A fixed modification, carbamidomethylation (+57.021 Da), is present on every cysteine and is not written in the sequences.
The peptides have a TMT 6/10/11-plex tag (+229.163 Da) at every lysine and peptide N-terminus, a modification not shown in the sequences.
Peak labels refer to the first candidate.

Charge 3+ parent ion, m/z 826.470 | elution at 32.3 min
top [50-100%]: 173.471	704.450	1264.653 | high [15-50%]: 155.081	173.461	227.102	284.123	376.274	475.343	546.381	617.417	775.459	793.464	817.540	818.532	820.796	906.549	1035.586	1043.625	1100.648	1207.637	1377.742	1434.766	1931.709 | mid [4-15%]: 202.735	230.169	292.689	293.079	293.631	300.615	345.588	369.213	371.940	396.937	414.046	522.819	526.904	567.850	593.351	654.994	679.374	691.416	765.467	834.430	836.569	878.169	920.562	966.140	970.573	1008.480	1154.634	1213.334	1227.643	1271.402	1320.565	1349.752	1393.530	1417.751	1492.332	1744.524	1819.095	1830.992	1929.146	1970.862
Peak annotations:
- 376.274: y(1) +K
- 475.343: y(2) +V
- 546.381: y(3) +A
- 617.417: y(4) +A
- 704.450: y(5) +S
- 817.540: y(6) +I
- 1043.625: y(8) +PE
- 1100.648: y(9) +G
- 593.351: b(3) +YTV
- 793.464: b(5) +SL
- 906.549: b(6) +I
- 1035.586: b(7) +E
- 1207.637: b(9) +GD
- 1264.653: b(10) +G
- 1377.742: b(11) +I
- 1434.766: b(12) +G
- 775.459: b(5)-H2O
- 765.467: a(5)
- 1349.752: a(11)
- 820.796: parent-NH3+++
- 155.081: internal GP
- 227.102: internal PE
- 284.123: internal GPE
- 230.169: whole tag
Leading candidate: YTVSLIEGDGIGPEISAAVK (0.99)
Elemental formula: C106[13C]8H187N23[15N]2O35; Theoretical neutral mass: 2476.3831 Da; Matched intensity: 57%; Bond coverage: 14 of 19

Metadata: The sample was obtained from Thermochaetoides thermophila. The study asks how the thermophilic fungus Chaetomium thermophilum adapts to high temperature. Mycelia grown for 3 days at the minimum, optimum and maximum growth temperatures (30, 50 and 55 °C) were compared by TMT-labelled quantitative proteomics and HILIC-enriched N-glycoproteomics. Recorded for this sample: strain: CGMCC 3.17990; material: mycelium; medium: CCM medium; time: 3 days growth; temperature: 30, 50 and 55 °C mixed in one TMT set; fraction: 1. The digest was prepared with trypsin. MS instrument: Q Exactive Plus | fragmentation: HCD.